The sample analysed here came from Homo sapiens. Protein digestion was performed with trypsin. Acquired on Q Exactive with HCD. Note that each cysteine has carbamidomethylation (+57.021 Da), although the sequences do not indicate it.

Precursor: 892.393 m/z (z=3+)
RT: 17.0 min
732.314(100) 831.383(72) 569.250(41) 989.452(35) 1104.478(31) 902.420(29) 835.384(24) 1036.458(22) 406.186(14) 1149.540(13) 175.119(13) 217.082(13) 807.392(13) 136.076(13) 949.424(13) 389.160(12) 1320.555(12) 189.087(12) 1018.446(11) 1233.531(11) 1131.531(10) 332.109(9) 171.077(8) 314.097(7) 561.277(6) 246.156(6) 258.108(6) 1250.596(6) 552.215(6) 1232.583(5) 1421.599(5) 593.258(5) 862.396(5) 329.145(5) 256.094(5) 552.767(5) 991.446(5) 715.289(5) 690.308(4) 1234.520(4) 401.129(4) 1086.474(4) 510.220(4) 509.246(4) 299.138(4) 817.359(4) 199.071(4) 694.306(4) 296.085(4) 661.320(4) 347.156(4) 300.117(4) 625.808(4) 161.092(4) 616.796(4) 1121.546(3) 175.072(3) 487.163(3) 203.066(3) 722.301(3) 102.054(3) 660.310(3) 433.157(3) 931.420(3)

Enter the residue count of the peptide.
Residue count: 24.

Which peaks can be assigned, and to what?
{"175.119": "y1 +R", "246.156": "y2 +A", "406.186": "y3 +C", "569.250": "y4 +Y", "732.314": "y5 +Y", "831.383": "y6 +V", "902.420": "y7 +A", "989.452": "y8 +S", "1104.478": "y9 +D", "1233.531": "y10 +E", "1320.555": "y11 +S", "1421.599": "y12 +T", "175.072": "b2 +SS", "389.160": "y3-NH3", "715.289": "y5-NH3", "1086.474": "y9-H2O", "161.092": "int(ST-CO)", "171.077": "int(ST-H2O)", "189.087": "int(ST)", "199.071": "int(SE-H2O)", "203.066": "int(DS)", "217.082": "int(SE)", "314.097": "int(SED-H2O)", "332.109": "int(SED)", "347.156": "int(SSAT)", "433.157": "int(TSED)", "487.163": "int(YYC)", "102.054": "E immonium", "136.076": "Y immonium"}

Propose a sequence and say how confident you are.
1. SSSATYMQLSTPTSEDSAVYYCAR (prob. 99%)

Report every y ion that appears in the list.
y1, y2, y3, y4, y5, y6, y7, y8, y9, y10, y11 and y12.

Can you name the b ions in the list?
b2.

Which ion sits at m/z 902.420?
m/z 902.420 corresponds to y7, i.e. the last 7 residues (AVYYCAR), charge 1+.

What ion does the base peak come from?
m/z: 732.314 | Ion: y5 | Description: the last 5 residues (YYCAR), charge 1+